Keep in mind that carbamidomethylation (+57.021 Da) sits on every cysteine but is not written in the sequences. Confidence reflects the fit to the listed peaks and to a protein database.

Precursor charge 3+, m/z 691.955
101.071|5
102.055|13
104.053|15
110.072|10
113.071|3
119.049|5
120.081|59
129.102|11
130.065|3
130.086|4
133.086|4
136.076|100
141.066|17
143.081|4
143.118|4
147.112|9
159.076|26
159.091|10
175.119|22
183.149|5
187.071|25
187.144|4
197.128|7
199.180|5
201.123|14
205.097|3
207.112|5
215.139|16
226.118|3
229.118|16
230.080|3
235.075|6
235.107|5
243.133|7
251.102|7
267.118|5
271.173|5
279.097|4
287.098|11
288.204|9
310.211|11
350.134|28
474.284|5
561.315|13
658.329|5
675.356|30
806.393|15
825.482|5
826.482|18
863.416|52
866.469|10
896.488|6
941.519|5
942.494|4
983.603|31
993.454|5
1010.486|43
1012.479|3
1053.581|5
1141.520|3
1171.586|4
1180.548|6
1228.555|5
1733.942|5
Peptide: GEYADYM[+15.9949]SMFGMNSWIR
Certainty: very high
Theoretical neutral mass: 2072.8431 Da; Matched intensity: 64%; Bond coverage: 12 of 16; Source protein: Crystallin gamma EM2-8 (crygm2d8, Q6DGX6); Residues: 62-78; Neutral mass: 2072.843 Da
Assignments: Y immonium = 136.076; F immonium = 120.081; y7 = 863.416; y8 = 1010.486; y5 = 675.356; b3 = 350.134; a2 = 159.076; b2 = 187.071; y1 = 175.119; y6 = 806.393; M immonium = 104.053; y4 = 561.315; E immonium = 102.055; W immonium = 159.091; y2 = 288.204; internal DY-CO = 251.102; internal M[+15.9949]S = 235.075; y3 = 474.284; internal YA = 235.107; y10 = 1228.555; y5-NH3 = 658.329; internal YA-CO = 207.112; y8-NH3 = 993.454; y2-NH3 = 271.173; internal DY = 279.097; y9 = 1141.520; internal FG = 205.097

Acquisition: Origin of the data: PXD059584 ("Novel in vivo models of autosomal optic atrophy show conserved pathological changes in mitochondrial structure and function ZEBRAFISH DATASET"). Species of origin: Danio rerio. Conditions of this sample: material: larval heads. The protease here was trypsin. Instrument for these spectra: Q Exactive. Multiply charged fragments may be listed at their singly charged m/z, since the data were charge-deconvoluted.